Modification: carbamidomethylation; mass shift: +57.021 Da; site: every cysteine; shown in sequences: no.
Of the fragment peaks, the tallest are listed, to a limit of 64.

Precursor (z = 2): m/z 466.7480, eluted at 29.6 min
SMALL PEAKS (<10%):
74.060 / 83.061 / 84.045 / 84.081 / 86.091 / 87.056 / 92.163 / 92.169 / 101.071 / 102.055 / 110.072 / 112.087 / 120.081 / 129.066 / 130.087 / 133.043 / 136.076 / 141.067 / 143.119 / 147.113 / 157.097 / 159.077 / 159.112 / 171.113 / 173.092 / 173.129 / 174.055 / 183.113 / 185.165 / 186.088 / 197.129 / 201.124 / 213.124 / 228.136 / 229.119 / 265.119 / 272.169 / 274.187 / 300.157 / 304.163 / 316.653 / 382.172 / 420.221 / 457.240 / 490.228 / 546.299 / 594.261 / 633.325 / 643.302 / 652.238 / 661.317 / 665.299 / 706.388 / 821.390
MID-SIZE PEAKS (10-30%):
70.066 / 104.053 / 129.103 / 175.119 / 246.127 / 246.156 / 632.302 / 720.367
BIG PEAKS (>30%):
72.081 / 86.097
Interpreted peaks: 86.10 -> imm(L/I) | 72.08 -> imm(V) | 175.12 -> y1 | 720.37 -> y7 | 213.12 -> b2 | 633.33 -> y6 | 87.06 -> imm(N) | 112.09 -> imm(R-NH3) | 274.19 -> y2 | 300.16 -> b3 | 546.30 -> y5
Best candidate: [Acetyl]-GLSSNSAVR
Certainty: 0.98
Elemental formula: C37H65N13O15; Calculated mass: 931.4723 Da; Precursor mass error: +9.8 ppm; Intensity explained: 37%; Backbone bonds with an ion: 5 of 8; Protein match: CDGSH iron-sulfur domain-containing protein 1 (Cisd1, Q91WS0); Position in protein: 2-10; Observed mass: 931.481 Da; Order taken from the database: G1-L2, N5-A7

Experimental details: Sample from Mus musculus. Conditions of this sample: material: brain tryptic digest; dose: 100 ng peptide injected. Protease for the digest: trypsin. Mass spectrometer Q Exactive, fragmentation HCD.